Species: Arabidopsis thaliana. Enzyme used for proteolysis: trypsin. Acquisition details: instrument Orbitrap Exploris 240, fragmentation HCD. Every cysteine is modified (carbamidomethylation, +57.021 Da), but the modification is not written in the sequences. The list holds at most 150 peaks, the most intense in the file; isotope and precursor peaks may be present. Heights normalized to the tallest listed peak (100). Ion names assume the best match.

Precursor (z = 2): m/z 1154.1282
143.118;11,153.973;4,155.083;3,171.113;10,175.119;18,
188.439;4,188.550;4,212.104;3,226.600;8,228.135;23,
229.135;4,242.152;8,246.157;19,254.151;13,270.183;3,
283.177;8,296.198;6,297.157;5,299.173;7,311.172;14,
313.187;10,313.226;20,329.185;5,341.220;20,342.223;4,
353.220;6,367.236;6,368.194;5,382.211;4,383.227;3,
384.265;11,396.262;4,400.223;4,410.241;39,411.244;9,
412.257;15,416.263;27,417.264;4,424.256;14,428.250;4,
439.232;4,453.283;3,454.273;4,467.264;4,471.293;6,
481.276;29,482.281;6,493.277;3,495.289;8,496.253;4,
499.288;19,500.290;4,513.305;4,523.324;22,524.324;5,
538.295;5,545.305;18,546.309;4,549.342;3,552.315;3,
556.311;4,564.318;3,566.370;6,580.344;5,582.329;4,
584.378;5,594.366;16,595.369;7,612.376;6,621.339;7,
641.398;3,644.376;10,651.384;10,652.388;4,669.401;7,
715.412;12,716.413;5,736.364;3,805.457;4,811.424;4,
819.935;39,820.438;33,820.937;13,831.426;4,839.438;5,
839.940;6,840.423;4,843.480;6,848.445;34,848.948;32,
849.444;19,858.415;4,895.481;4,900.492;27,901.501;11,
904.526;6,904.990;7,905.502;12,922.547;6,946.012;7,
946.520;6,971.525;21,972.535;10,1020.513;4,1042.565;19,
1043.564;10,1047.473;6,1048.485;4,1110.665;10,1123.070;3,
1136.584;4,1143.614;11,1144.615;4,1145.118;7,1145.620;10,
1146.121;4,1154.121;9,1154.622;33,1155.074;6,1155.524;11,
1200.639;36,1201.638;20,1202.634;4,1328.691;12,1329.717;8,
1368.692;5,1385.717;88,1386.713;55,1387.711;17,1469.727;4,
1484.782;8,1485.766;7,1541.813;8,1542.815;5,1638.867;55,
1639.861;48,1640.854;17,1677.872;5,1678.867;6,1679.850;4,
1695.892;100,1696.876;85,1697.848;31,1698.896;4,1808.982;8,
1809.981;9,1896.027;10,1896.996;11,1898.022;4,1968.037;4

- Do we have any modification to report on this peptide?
  The answer is no.

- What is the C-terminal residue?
  Arginine, written R.

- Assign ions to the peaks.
  175.119 [y1 +R], 246.157 [y2 +A], 416.263 [y4 +GI], 545.305 [y5 +E], 644.376 [y6 +V], 715.412 [y7 +A], 843.480 [y8 +Q], 900.492 [y9 +G], 971.525 [y10 +A], 1042.565 [y11 +A], 1143.614 [y12 +T], 1200.639 [y13 +G], 1328.691 [y14 +Q], 1385.717 [y15 +G], 1484.782 [y16 +V], 1541.813 [y17 +G], 1638.867 [y18 +P], 819.935 [y18++], 1695.892 [y19 +G], 848.445 [y19++], 1808.982 [y20 +I], 904.990 [y20++], 1896.027 [y21 +S], 171.113 [b2 +AV], 228.135 [b3 +G], 341.220 [b4 +L], 412.257 [b5 +A], 499.288 [b6 +S], 612.376 [b7 +I], 669.401 [b8 +G], 922.547 [b11 +PGV], 229.135 [y2-NH3], 1368.692 [y15-NH3], 811.424 [y18-NH3++], 1677.872 [y19-H2O], 1678.867 [y19-NH3], 839.438 [y19-H2O++], 481.276 [b6-H2O], 594.366 [b7-H2O], 651.384 [b8-H2O], 805.457 [b10-H2O], 904.526 [b11-H2O], 143.118 [a2], 313.226 [a4], 384.265 [a5], 471.293 [a6], 584.378 [a7], 641.398 [a8], 1145.118 [precursor-H2O++], 1154.121 [precursor++], 155.083 [GP internal], 212.104 [GPG internal], 242.152 [GLA internal], 254.151 [PGV internal], 270.183 [VGL internal], 299.173 [QAV internal], 311.172 [GPGV internal], 329.185 [GLAS internal], 439.232 [PGVGQ internal], 496.253 [PGVGQG internal], 342.223 [b4 isotope], 417.264 [y4 isotope], 482.281 [b6-H2O isotope], 500.290 [b6 isotope], 546.309 [y5 isotope], 595.369 [b7-H2O isotope], 652.388 [b8-H2O isotope], 716.413 [y7 isotope], 820.438 [y18++ isotope], 820.937 [y18++ 2nd isotope], 839.940 [y19-H2O++ isotope], 848.948 [y19++ isotope], 849.444 [y19++ 2nd isotope], 901.501 [y9 isotope], 972.535 [y10 isotope], 1043.564 [y11 isotope], 1144.615 [y12 isotope], 1145.620 [precursor-H2O++ isotope], 1146.121 [precursor-H2O++ 2nd isotope], 1201.638 [y13 isotope], 1202.634 [y13 2nd isotope], 1386.713 [y15 isotope], 1387.711 [y15 2nd isotope], 1542.815 [y17 isotope], 1639.861 [y18 isotope], 1640.854 [y18 2nd isotope], 1809.981 [y20 isotope]

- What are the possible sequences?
  AVGLASIGPGVGQGTAAGQAVEGIAR
Estimated probability: 99%
Competing matches: none

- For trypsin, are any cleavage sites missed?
  It has none.